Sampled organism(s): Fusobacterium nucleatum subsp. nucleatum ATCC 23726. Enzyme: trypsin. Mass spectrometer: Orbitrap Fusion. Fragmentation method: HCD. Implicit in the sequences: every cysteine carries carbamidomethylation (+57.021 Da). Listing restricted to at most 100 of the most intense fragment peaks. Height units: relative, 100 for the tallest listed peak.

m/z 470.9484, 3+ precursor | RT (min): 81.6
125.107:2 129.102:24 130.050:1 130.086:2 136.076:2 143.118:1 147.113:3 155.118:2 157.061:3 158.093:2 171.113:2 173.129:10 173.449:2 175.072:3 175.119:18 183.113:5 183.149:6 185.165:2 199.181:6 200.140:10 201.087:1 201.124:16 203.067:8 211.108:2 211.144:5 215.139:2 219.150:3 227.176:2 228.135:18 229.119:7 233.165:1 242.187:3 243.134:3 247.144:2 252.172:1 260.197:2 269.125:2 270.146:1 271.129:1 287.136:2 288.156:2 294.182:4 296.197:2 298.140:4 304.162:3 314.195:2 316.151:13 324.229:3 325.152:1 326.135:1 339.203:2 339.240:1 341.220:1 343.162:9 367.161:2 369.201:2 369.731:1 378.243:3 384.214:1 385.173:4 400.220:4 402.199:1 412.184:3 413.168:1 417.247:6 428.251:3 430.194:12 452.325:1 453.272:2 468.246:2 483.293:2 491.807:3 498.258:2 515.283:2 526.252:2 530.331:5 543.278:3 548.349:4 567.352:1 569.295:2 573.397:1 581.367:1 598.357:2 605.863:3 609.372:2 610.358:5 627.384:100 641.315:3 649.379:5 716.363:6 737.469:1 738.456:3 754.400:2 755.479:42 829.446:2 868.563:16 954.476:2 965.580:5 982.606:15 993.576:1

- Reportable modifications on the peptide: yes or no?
  No modification to report.

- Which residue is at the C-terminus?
  Residue: arginine (R).

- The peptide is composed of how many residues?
  12 residues in total.

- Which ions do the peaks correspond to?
  175.119 = y1, 304.162 = y2, 417.247 = y3, 530.331 = y4, 627.384 = y5, 314.195 = y5^2, 755.479 = y6, 378.243 = y6^2, 868.563 = y7, 982.606 = y8, 491.807 = y8^2, 548.349 = y9^2, 605.863 = y10^2, 649.379 = y11^2, 201.124 = b2, 316.151 = b3, 543.278 = b5, 158.093 = y1-NH3, 287.136 = y2-NH3, 400.220 = y3-NH3, 609.372 = y5-H2O, 610.358 = y5-NH3, 737.469 = y6-H2O, 738.456 = y6-NH3, 369.731 = y6-NH3^2, 965.580 = y8-NH3, 483.293 = y8-NH3^2, 183.113 = b2-H2O, 298.140 = b3-H2O, 526.252 = b5-NH3, 173.129 = a2, 288.156 = a3, 515.283 = a5, 175.072 = SD-CO internal, 183.149 = PI-CO internal, 199.181 = IL-CO internal, 200.140 = LN-CO internal, 203.067 = SD internal, 211.144 = PI internal, 215.139 = LE-CO internal, 227.176 = IL internal, 228.135 = LN internal, 229.119 = DL internal, 242.187 = IK internal, 243.134 = LE internal, 324.229 = PIL internal, 339.240 = IKP internal, 341.220 = LNI internal, 343.162 = DLN internal, 430.194 = SDLN internal, 452.325 = IKPI internal, 453.272 = PILE internal

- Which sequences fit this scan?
  #1 LSDLNIKPILER (near certain)

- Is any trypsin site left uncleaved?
  No.

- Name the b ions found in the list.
  b2, b3 and b5.